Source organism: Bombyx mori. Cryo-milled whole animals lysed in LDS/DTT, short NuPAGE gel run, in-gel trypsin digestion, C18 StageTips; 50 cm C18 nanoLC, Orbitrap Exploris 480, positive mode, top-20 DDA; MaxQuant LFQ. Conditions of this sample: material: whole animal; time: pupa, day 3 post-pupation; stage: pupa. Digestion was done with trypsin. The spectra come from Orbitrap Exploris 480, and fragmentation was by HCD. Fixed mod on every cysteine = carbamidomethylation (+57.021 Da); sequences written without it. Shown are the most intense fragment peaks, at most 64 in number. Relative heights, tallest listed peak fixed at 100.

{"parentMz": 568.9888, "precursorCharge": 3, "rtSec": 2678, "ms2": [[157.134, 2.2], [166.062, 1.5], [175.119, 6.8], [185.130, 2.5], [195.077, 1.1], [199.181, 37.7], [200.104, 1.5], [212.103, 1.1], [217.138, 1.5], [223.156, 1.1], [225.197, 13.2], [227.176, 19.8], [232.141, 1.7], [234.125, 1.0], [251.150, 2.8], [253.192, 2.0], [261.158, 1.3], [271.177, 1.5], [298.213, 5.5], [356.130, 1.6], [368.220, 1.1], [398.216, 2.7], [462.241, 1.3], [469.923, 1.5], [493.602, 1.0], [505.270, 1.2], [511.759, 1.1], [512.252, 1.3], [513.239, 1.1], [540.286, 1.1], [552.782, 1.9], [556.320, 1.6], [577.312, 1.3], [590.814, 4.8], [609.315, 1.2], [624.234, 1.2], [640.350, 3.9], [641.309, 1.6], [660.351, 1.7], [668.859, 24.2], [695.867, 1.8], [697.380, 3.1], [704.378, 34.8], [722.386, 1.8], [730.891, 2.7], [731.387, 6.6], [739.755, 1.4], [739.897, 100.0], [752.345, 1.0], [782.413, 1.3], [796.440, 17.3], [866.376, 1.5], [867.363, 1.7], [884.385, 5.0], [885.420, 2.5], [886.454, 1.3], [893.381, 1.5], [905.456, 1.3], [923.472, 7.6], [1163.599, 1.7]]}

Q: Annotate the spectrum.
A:
m/z 175.119: y_1
m/z 640.350: y_5
m/z 697.380: y_6
m/z 923.472: y_8
m/z 462.241: y_8 2+
m/z 540.286: y_9 2+
m/z 590.814: y_10 2+
m/z 668.859: y_12 2+
m/z 704.378: y_13 2+
m/z 469.923: y_13 3+
m/z 739.897: y_14 2+
m/z 493.602: y_14 3+
m/z 796.440: y_15 2+
m/z 227.176: b_2
m/z 298.213: b_3
m/z 905.456: y_8-H2O
m/z 1163.599: y_10-NH3
m/z 660.351: y_12-NH3 2+
m/z 695.867: y_13-NH3 2+
m/z 730.891: y_14-H2O 2+
m/z 731.387: y_14-NH3 2+
m/z 199.181: a_2
m/z 157.134: internal-LA-CO
m/z 185.130: internal-LA
m/z 200.104: internal-AAG

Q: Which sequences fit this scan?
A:
1. LLAAGVTRPEGHQLSR [near certain]